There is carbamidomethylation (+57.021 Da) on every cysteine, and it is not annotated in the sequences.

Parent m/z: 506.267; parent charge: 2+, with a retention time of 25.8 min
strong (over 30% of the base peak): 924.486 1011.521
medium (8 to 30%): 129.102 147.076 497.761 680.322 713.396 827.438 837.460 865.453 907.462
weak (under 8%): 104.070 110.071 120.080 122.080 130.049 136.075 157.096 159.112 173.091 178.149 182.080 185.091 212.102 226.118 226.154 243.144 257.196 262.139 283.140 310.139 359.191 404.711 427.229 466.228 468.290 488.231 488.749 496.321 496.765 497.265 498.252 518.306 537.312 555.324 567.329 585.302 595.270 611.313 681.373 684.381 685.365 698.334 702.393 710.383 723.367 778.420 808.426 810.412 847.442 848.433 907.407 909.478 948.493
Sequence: SPNKKFYQ - firm, 99%
Modified residues: none; Elemental formula: C47H70N12O13; Cleavages seen: 7 of 7; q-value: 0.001; Source protein: Trifunctional enzyme subunit alpha, mitochondrial (HADHA, P40939); Position in protein: 756-763; Stretches of unproven order: none
What each peak is: imm(F) at 120.080 | y1-NH3 at 130.049 | imm(Y) at 136.075 | y1 at 147.076 | a2 at 157.096 | b2 at 185.091 | internal-PN at 212.102 | internal-NK at 243.144 | internal-KK at 257.196 | y2 at 310.139 | b4 at 427.229 | internal-PNKK at 468.290 | internal-NKKF at 518.306 | b5-H2O at 537.312 | b5 at 555.324 | internal-KKFY at 567.329 | y4 at 585.302 | b6-H2O at 684.381 | b6-NH3 at 685.365 | b6 at 702.393 | y5 at 713.396 | internal-PNKKFY at 778.420 | y6-NH3 at 810.412 | y6 at 827.438 | a7 at 837.460 | b7-H2O at 847.442 | b7-NH3 at 848.433 | b7 at 865.453 | y7-NH3 at 907.462 | y7 at 924.486 | parent at 1011.521

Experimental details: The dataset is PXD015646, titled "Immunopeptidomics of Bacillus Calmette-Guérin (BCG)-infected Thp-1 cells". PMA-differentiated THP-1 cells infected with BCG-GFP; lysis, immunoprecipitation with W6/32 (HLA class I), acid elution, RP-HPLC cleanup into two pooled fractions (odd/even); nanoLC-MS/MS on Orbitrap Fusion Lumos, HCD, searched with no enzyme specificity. The sample: organism: Homo sapiens infected with Mycobacterium bovis BCG; strain: THP-1; material: macrophage-like cells (PMA-differentiated); treatment: infection with BCG-GFP; extract: HLA class I-bound peptides (W6/32 immunoprecipitation); fraction: pooled odd HPLC fractions. Undigested sample; no protease applied. Instrument: Orbitrap Fusion Lumos.